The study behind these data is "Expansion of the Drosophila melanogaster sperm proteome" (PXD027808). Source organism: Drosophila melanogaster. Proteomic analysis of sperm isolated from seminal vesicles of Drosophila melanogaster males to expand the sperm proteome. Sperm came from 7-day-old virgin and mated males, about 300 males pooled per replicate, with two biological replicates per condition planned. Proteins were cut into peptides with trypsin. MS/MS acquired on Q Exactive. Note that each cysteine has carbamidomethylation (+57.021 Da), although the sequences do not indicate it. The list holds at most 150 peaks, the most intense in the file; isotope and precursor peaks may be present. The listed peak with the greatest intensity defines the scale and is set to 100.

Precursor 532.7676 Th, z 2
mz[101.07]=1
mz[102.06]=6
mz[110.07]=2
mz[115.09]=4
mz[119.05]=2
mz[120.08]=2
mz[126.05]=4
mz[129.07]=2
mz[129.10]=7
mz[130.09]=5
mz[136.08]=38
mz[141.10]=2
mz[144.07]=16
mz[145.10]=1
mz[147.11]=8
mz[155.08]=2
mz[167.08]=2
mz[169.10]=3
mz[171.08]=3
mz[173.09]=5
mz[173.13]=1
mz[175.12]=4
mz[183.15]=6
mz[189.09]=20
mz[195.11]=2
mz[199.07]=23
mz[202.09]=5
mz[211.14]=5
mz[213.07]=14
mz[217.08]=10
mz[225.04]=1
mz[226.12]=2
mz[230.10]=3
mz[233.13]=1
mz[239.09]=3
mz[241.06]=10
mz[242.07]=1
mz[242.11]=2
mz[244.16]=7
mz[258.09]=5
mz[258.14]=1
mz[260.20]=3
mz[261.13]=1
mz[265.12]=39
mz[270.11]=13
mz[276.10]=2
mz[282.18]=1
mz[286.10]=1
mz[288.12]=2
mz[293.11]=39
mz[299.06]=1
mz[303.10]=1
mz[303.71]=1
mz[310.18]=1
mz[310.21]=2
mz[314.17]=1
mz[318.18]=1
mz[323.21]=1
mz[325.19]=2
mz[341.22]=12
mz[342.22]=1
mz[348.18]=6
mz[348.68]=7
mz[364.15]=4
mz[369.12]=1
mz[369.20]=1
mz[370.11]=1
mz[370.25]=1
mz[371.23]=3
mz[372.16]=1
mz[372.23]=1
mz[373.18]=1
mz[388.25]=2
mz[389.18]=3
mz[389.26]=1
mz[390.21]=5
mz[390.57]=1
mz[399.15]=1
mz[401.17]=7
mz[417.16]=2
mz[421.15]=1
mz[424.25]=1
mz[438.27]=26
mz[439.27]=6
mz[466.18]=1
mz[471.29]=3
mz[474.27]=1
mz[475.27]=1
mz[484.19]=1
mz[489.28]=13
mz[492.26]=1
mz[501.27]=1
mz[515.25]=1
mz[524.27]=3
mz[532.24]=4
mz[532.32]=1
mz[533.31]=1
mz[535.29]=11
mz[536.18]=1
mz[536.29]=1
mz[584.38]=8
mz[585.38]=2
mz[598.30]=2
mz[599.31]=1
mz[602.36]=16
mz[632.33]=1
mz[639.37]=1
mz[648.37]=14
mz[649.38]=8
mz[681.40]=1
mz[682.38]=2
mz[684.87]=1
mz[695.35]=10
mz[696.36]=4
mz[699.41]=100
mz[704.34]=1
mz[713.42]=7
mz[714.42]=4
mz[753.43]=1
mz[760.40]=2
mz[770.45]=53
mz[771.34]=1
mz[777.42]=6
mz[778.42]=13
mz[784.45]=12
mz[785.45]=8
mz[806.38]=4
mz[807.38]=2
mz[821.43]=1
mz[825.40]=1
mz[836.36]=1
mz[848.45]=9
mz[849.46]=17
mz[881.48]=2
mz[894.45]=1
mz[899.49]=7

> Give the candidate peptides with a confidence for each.
DTAELM(ox)QLK (prob. 99%)

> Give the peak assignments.
199.07 -> b2-H2O; 189.09 -> a2; 648.37 -> y5; 270.11 -> b3-H2O; 784.45 -> y7-CH4SO; 535.29 -> y4; 217.08 -> b2; 848.45 -> y7; 785.45 -> y7-CH4SO iso1; 147.11 -> y1; 584.38 -> y5-CH4SO; 649.38 -> y5 iso1; 129.10 -> y1-H2O; 713.42 -> y6-CH4SO; 102.06 -> imm(E); 777.42 -> y6; 130.09 -> y1-NH3; 714.42 -> y6-CH4SO iso1; 471.29 -> y4-CH4SO; 371.23 -> y3-NH3; 260.20 -> y2; 388.25 -> y3; 585.38 -> y5-CH4SO iso1; 417.16 -> b4; 288.12 -> b3; 101.07 -> imm(Q); 536.29 -> y4 iso1; 370.25 -> y3-H2O; 399.15 -> b4-H2O; 389.26 -> y3 iso1
Probably mixed in: YEAPLVNTR (2+), giving 175.12 -> y1; 293.11 -> b2; 364.15 -> b3; 390.21 -> y3; 489.28 -> y4; 602.36 -> y5; 699.41 -> y6; 770.45 -> y7; 899.49 -> y8